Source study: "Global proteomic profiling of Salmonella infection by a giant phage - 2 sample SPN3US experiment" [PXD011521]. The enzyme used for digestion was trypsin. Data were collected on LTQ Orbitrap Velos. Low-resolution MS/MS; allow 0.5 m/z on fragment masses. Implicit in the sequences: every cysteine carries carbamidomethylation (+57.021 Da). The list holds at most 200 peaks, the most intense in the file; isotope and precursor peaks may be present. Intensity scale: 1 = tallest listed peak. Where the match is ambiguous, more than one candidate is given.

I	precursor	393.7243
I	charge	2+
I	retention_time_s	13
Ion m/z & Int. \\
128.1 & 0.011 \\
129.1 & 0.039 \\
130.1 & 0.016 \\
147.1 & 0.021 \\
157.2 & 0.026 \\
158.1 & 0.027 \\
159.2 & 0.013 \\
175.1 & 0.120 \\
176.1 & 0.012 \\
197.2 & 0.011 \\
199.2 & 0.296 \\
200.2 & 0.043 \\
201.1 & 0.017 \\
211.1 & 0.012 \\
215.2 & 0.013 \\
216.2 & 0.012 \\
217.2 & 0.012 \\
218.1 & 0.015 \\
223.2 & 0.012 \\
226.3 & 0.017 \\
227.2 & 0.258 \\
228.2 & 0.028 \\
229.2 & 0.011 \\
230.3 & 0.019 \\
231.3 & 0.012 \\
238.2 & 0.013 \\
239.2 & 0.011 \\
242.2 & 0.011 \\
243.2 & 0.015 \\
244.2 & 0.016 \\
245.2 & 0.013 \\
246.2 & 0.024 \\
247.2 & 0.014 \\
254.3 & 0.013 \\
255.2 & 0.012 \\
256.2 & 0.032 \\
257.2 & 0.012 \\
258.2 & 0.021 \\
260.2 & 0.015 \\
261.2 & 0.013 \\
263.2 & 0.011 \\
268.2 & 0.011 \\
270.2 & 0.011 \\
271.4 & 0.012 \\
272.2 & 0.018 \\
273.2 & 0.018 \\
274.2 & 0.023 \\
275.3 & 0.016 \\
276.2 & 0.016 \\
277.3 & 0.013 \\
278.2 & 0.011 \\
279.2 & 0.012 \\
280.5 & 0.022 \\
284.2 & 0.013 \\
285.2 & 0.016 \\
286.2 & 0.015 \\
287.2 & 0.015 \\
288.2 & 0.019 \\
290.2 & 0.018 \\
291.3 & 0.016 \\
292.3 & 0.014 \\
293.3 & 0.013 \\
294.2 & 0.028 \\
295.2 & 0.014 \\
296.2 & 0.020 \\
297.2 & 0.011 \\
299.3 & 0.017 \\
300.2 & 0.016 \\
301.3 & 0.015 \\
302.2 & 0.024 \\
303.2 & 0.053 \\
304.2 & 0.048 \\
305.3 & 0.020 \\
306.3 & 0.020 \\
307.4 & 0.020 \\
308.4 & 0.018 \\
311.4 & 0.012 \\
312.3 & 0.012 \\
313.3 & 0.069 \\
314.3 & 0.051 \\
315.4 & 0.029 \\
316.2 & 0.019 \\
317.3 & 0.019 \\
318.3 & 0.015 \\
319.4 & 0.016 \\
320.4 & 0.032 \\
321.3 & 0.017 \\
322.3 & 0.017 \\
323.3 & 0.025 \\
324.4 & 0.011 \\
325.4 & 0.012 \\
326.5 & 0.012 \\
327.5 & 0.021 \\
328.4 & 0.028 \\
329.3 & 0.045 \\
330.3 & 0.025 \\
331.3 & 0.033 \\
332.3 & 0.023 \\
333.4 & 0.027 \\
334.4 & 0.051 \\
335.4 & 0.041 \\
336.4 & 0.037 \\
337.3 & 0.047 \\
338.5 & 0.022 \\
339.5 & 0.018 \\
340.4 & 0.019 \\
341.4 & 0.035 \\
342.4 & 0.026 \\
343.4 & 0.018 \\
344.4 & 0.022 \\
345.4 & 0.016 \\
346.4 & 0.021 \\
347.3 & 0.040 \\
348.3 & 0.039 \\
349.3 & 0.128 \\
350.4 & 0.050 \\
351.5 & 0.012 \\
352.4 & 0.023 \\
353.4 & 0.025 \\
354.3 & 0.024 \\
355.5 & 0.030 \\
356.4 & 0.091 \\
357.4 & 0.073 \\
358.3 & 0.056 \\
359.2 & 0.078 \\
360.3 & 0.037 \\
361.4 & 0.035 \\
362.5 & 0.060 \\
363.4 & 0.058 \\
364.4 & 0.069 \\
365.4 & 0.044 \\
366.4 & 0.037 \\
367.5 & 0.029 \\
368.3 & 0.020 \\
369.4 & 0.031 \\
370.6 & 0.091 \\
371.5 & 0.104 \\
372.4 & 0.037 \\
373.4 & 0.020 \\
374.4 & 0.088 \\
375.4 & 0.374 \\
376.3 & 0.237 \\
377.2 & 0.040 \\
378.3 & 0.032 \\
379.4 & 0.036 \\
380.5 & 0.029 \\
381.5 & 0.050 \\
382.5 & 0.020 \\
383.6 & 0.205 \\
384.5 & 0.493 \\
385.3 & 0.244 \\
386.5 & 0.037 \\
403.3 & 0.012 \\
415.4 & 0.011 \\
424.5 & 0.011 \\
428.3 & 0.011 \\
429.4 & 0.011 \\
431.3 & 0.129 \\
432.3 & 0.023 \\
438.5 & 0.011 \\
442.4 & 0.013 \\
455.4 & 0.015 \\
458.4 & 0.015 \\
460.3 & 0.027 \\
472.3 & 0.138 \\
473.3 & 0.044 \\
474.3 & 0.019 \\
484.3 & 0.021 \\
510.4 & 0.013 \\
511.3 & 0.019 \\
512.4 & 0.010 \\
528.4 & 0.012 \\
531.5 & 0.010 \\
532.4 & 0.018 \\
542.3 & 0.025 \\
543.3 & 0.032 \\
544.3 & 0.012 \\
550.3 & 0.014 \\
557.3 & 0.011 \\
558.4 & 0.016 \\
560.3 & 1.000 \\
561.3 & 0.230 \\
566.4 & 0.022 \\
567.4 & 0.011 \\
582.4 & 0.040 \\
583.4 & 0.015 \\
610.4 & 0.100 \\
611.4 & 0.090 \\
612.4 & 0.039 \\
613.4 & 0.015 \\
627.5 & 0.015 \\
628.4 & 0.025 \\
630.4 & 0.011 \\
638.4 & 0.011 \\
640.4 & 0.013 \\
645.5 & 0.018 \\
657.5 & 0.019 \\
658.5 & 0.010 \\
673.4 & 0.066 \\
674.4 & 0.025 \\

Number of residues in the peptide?
It contains 7 residues.

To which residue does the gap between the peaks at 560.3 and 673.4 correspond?
Gap: 113.1 | Match: leucine or isoleucine (L/I) | Residue mass: 113.1

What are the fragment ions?
175.1 -> y1; 246.2 -> y2; 303.2 -> y3; 431.3 -> y4; 560.3 -> y5; 673.4 -> y6; 227.2 -> b2; 356.4 -> b3; 484.3 -> b4; 542.3 -> y5-H2O; 199.2 -> a2; 384.5 -> precursor-H2O 2+; 432.3 -> y4 isotope; 561.3 -> y5 isotope; 674.4 -> y6 isotope

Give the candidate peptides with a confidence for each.
1. LLEQGAR (confidence 90%)
2. LLQAGER (confidence 5%)

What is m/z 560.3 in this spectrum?
m/z: 560.3 | Ion: y5 | Description: the last 5 residues (EQGAR), charge 1+

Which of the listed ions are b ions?
b2, b3 and b4.